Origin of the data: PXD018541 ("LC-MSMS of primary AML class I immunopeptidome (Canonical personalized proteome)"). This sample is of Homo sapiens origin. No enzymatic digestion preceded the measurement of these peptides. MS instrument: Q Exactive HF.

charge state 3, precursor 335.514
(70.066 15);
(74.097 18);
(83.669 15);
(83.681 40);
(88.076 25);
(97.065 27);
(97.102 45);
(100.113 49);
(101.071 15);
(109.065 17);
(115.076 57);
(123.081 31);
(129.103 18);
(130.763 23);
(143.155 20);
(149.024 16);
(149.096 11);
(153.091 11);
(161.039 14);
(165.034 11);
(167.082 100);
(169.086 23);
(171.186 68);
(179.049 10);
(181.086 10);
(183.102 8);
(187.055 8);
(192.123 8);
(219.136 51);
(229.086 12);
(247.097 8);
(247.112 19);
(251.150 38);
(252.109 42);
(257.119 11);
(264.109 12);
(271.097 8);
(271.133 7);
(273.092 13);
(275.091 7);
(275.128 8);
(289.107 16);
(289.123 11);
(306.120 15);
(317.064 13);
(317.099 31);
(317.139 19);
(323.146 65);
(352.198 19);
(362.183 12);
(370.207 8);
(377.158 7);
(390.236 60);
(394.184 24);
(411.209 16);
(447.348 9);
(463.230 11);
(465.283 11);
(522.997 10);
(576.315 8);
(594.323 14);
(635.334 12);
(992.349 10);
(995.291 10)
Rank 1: NHAAQLHTL, 99%
Modifications: none; Chemical formula: C43H69N15O13; Calculated monoisotopic mass: 1003.5199 Da; Matched intensity: 17%; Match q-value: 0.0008; Protein: MAU2 chromatid cohesion factor homolog (MAU2, Q9Y6X3); Residues: 376-384; Protein's organism: Homo sapiens
Fragment assignments:
(70.066 15) = unknown;
(74.097 18) = unknown;
(83.669 15) = unknown;
(83.681 40) = unknown;
(88.076 25) = unknown;
(97.065 27) = unknown;
(97.102 45) = unknown;
(100.113 49) = unknown;
(101.071 15) = imm(Q);
(109.065 17) = unknown;
(115.076 57) = unknown;
(123.081 31) = unknown;
(129.103 18) = unknown;
(130.763 23) = unknown;
(143.155 20) = unknown;
(149.024 16) = unknown;
(149.096 11) = unknown;
(153.091 11) = unknown;
(161.039 14) = unknown;
(165.034 11) = unknown;
(167.082 100) = unknown;
(169.086 23) = unknown;
(171.186 68) = unknown;
(179.049 10) = unknown;
(181.086 10) = unknown;
(183.102 8) = unknown;
(187.055 8) = unknown;
(192.123 8) = unknown;
(219.136 51) = unknown;
(229.086 12) = unknown;
(247.097 8) = unknown;
(247.112 19) = unknown;
(251.150 38) = unknown;
(252.109 42) = b_2;
(257.119 11) = unknown;
(264.109 12) = unknown;
(271.097 8) = unknown;
(271.133 7) = unknown;
(273.092 13) = unknown;
(275.091 7) = unknown;
(275.128 8) = unknown;
(289.107 16) = unknown;
(289.123 11) = unknown;
(306.120 15) = b_3-17;
(317.064 13) = unknown;
(317.099 31) = unknown;
(317.139 19) = unknown;
(323.146 65) = b_3;
(352.198 19) = y_3-18;
(362.183 12) = unknown;
(370.207 8) = y_3;
(377.158 7) = b_4-17;
(390.236 60) = unknown;
(394.184 24) = b_4;
(411.209 16) = unknown;
(447.348 9) = unknown;
(463.230 11) = unknown;
(465.283 11) = y_4-18;
(522.997 10) = unknown;
(576.315 8) = unknown;
(594.323 14) = y_5-17;
(635.334 12) = b_6;
(992.349 10) = unknown;
(995.291 10) = unknown